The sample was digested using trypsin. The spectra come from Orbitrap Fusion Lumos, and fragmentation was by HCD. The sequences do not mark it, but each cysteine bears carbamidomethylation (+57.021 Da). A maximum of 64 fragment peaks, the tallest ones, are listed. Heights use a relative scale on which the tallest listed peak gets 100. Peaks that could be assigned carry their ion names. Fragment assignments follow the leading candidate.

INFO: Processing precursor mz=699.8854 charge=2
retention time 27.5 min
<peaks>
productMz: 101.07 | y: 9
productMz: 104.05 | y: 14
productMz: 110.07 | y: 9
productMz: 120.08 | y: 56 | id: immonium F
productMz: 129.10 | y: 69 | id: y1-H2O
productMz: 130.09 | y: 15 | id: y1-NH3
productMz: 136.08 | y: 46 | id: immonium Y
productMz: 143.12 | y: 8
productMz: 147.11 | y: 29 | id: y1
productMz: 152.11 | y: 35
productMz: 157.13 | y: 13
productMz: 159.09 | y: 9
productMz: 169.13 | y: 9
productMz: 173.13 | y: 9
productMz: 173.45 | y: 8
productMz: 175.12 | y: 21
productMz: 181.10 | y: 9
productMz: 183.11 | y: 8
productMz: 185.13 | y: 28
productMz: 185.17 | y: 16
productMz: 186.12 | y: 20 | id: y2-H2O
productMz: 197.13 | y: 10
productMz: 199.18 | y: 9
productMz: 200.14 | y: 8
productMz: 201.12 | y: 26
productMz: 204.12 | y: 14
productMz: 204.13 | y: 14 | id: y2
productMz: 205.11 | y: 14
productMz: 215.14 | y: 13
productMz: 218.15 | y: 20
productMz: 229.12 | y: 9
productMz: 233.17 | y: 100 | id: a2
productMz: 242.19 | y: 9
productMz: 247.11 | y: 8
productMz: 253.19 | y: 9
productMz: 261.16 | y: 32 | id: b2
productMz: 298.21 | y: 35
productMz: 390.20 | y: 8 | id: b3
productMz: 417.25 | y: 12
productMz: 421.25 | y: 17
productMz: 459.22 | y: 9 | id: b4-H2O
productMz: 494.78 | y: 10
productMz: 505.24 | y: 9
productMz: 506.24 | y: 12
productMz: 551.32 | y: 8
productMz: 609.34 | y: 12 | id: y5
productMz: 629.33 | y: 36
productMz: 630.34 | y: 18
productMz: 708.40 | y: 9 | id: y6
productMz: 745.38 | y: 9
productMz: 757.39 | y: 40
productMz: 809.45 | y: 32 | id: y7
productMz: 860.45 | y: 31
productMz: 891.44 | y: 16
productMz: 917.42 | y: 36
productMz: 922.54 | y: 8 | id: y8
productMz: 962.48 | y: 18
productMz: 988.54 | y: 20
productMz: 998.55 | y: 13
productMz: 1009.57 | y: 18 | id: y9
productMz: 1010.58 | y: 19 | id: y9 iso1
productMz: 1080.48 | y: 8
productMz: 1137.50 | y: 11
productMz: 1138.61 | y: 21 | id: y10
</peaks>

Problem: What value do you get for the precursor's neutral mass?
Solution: Multiplying (m/z − 1.00728) by 2 gives a neutral mass of 1397.756 Da.

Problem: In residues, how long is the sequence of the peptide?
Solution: Length: 12 residues.

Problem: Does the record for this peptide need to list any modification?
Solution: No, there is none to report.

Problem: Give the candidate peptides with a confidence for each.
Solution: FIESITVNKYGK
Certainty: 99%

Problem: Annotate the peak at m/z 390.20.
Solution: It is b3 at m/z 390.20: the first 3 residues (FIE), charge 1+.

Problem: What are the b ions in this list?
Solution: b2 and b3.